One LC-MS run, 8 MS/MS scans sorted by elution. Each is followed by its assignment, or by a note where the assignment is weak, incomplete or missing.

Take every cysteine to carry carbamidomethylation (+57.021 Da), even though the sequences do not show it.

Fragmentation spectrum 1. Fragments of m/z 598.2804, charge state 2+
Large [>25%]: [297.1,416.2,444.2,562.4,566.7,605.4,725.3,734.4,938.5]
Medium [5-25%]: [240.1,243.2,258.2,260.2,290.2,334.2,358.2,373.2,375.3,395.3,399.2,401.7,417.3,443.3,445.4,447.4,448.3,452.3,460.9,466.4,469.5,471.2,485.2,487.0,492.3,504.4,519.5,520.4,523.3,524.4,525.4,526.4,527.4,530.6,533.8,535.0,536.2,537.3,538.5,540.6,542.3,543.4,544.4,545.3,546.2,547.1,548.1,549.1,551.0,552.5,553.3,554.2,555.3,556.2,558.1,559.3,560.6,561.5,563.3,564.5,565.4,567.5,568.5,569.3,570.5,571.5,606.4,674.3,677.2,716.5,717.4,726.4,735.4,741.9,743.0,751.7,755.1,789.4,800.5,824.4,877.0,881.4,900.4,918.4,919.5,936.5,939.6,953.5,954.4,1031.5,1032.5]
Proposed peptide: EQGFETEDIK (very strong)
Chemical formula: C51H78N12O21
Assignments: b2-H2O (240.1) | y2-NH3 (243.2) | b2 (258.2) | y2 (260.2) | b3-H2O (297.1) | y3-NH3 (358.2) | y3 (375.3) | b4-H2O (444.2) | b4-H2O M+1 (445.4) | y4 (504.4) | y9++ (533.8) | y5 (605.4) | y5 M+1 (606.4) | b6-H2O (674.3) | y6 (734.4) | y6 M+1 (735.4) | y7 (881.4) | b8-H2O (918.4) | b8 (936.5) | y8 (938.5) | y8 M+1 (939.6) | b9-H2O (1031.5)

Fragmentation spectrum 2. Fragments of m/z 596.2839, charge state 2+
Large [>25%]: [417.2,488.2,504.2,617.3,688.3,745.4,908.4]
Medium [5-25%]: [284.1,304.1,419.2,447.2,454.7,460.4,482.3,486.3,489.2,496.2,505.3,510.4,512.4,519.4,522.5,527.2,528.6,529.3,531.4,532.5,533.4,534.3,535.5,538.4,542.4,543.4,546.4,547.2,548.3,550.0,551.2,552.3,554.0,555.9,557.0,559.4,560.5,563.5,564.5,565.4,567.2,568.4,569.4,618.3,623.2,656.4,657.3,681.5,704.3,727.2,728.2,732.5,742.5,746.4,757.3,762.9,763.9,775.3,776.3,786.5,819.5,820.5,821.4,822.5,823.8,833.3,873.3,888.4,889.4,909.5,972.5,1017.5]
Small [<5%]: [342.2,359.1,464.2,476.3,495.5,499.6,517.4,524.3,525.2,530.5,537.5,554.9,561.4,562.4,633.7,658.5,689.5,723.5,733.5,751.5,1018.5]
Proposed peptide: TQESQNSLER (strong)
Chemical formula: C46H78N16O21
Assignments: y2 (304.1) | b3-NH3 (342.2) | b3 (359.1) | y3 (417.2) | y4 (504.2) | y4 M+1 (505.3) | b6 (688.3) | b6 M+1 (689.5) | b7-H2O (757.3) | b7 (775.3) | b7 M+1 (776.3) | y7 (833.3) | b8 (888.4) | b8 M+1 (889.4) | b9 (1017.5) | b9 M+1 (1018.5)

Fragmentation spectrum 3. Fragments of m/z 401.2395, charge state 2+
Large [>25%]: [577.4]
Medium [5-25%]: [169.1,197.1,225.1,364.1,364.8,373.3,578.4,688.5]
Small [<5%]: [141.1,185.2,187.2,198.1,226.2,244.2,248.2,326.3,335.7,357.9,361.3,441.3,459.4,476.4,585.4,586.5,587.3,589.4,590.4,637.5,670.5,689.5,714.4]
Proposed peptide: IVLDVDK (moderate)
Assignments: y4 (476.4) | y5 (589.4) | y5 M+1 (590.4) | y6-H2O (670.5) | y6 (688.5) | y6 M+1 (689.5)

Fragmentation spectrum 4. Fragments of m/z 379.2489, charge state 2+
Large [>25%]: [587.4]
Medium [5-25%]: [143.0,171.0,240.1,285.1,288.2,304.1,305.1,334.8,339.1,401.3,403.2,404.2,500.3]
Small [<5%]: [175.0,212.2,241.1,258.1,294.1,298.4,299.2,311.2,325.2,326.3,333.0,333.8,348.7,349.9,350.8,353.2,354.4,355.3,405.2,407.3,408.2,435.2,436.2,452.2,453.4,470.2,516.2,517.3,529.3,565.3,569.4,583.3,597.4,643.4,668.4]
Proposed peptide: GISVLLR (strong)
Chemical formula: C34H64N10O9
Assignments: a2 (143.0) | b2 (171.0) | y1 (175.0) | b3-H2O (240.1) | b3 (258.1) | y2 (288.2) | y5++ (294.1) | b4-H2O (339.1) | y6++ (350.8) | y3 (401.3) | b5-H2O (452.2) | b5 (470.2) | y4 (500.3) | y5 (587.4)

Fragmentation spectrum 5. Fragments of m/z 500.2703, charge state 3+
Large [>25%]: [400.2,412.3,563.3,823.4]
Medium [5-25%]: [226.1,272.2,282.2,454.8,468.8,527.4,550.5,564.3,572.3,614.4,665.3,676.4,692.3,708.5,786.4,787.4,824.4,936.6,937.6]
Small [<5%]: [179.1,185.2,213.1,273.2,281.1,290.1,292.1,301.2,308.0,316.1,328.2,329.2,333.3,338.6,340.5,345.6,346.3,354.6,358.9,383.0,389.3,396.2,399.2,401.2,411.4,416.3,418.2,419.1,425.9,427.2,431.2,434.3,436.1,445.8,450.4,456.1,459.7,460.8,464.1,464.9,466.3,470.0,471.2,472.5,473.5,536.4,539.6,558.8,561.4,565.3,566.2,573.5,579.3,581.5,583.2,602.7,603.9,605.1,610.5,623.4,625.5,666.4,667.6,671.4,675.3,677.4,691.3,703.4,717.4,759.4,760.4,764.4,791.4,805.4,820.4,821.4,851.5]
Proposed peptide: SGM(ox)GLTFLLAPFTK (moderate)
Assignments: y5++ or b6++ (282.2) | b3 (292.1) | b8++ (412.3) | y8++ or b9++ (468.8) | b6 or y5 (563.3) | y6 (676.4) | y6 M+1 (677.4) | b8 (823.4) | b8 M+1 (824.4) | y8 (936.6) | y8 M+1 (937.6)

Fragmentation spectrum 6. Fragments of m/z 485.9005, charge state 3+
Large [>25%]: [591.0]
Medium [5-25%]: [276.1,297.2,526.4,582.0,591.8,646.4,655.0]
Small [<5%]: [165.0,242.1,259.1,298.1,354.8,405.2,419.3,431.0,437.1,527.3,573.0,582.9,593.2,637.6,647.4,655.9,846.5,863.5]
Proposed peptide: FQETLEDFRDR (strong)
Chemical formula: C63H94N18O22
Assignments: b2-NH3 (259.1) | b2 (276.1) | y4++ (297.2) | y5++ (354.8) | y6++ (419.3) | y10-H2O+++ (431.0) | y8++ (526.4) | y9-H2O++ (582.0) | y9++ (591.0) | y10++ (655.0)

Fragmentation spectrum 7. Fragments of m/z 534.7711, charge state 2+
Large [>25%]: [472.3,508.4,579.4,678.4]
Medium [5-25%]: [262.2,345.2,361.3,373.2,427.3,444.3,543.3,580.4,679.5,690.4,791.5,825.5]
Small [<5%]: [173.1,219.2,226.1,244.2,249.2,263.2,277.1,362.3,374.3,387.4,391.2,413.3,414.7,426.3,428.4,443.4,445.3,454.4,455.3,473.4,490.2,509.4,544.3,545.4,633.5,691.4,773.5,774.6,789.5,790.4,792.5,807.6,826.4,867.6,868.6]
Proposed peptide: SRTSFVEDK (moderate)
Assignments: b2-H2O (226.1) | y2 (262.2) | b3 (345.2) | y3-H2O (373.2) | y3 (391.2) | y7++ (413.3) | y4-H2O (472.3) | y4 (490.2) | b5 (579.4) | b5 M+1 (580.4) | b6 (678.4) | b6 M+1 (679.5) | b7-H2O (789.5) | y7 (825.5) | y7 M+1 (826.4)

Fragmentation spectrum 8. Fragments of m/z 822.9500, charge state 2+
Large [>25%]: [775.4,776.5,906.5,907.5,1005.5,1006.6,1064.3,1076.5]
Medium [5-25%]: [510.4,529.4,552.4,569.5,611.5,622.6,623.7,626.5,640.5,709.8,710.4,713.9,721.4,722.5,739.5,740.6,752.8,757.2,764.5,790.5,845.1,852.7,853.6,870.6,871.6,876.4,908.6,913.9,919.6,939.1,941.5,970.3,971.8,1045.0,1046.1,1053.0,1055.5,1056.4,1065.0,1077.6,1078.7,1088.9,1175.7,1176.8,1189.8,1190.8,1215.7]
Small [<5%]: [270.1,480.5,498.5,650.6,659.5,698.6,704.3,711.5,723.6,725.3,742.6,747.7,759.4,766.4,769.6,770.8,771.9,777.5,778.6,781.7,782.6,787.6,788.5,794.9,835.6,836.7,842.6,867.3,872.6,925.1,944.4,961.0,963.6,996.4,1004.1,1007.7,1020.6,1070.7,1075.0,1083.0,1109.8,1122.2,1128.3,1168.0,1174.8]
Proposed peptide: TLLQIAVMPM(ox)LNER (strong)
Chemical formula: C71H125N19O21S2
Assignments: b5-NH3 (552.4) | b5 (569.5) | b6-H2O (622.6) | b6 (640.5) | b7 (739.5) | b7 M+1 (740.6) | y6 (775.4) | y6 M+1 (776.5) | a8 (842.6) | b8 (870.6) | b8 M+1 (871.6) | y7 (906.5) | y7 M+1 (907.5) | y8 (1005.5) | y8 M+1 (1006.6) | y9 (1076.5) | y9 M+1 (1077.6) | y10 (1189.8) | y10 M+1 (1190.8)

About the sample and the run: The enzyme used for digestion was trypsin. Data were collected with CID fragmentation on LTQ Orbitrap Velos. MS2 resolution: low (0.5 m/z tolerance).